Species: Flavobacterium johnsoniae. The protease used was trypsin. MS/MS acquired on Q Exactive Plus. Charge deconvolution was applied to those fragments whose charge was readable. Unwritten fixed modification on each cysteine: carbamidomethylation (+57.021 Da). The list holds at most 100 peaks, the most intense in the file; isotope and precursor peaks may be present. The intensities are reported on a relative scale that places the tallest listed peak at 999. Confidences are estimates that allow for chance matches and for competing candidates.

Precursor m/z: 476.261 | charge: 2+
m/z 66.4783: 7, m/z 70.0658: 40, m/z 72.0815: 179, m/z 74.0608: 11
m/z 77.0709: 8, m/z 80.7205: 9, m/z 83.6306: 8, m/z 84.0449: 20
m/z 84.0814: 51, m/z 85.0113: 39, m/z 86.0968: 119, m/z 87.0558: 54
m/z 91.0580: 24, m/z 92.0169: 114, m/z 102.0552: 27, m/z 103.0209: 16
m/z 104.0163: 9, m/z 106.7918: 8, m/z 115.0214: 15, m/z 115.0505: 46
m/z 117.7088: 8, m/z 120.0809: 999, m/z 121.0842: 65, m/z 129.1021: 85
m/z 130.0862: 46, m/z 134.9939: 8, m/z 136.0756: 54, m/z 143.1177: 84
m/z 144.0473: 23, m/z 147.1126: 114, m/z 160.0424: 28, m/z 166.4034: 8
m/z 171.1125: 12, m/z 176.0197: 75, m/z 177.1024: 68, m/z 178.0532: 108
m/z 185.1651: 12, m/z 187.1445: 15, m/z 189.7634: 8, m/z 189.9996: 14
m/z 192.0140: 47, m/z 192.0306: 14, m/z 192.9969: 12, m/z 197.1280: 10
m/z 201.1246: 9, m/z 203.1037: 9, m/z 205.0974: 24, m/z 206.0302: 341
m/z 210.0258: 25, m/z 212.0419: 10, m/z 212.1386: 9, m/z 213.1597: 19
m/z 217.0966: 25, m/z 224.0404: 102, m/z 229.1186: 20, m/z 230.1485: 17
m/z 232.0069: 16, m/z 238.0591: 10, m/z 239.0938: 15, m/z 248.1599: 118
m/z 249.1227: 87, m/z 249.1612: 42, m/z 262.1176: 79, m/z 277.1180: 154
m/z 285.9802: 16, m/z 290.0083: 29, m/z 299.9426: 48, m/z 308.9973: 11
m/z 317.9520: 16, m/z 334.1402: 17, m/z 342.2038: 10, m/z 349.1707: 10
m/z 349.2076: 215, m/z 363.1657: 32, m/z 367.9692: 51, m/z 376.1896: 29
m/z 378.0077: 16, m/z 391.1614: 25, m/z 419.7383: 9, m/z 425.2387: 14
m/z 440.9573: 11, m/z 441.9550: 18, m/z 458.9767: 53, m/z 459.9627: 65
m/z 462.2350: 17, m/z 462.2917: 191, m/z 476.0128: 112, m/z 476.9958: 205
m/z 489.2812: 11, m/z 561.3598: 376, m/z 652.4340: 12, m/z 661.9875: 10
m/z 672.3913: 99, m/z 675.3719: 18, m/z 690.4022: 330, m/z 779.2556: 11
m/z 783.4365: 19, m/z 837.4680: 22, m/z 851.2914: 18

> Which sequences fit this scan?
GGFEVITTK
Reliability: 99%

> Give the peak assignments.
147.11: y1+
248.16: y2+
349.21: y3+
462.29: y4+
561.36: y5+
690.40: y6+
837.47: y7+
115.05: b2+
262.12: b3+
391.16: b4+
129.10: y1-H2O+
130.09: y1-NH3+
230.15: y2-H2O+
672.39: y6-H2O+
87.06: a2+
363.17: a4+
177.10: int. GF-CO
185.17: int. VI-CO
201.12: int. EV-CO
203.10: int. TT
205.10: int. GF
213.16: int. VI
229.12: int. EV
249.12: int. FE-CO
277.12: int. FE
334.14: int. GFE
342.20: int. EVI
72.08: imm(V)
74.06: imm(T)
84.04: imm(E-H2O)
84.08: imm(K-NH3)
86.10: imm(L/I)
102.06: imm(E)
120.08: imm(F)
121.08: imm(F) M+1
249.16: y2+ M+1

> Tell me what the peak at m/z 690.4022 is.
Assignment for m/z 690.4022: y6+, i.e. the last 6 residues (EVITTK), charge 1+.

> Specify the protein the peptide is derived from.
3-phosphoglycerate dehydrogenase (BKM63_13255, A0A1J7CIT7), residues 20 to 28; it is shared, with other genes numbering 1.

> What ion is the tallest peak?
m/z 120.0809 represents imm(F), namely the immonium ion of phenylalanine.

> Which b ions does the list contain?
b2, b3 and b4.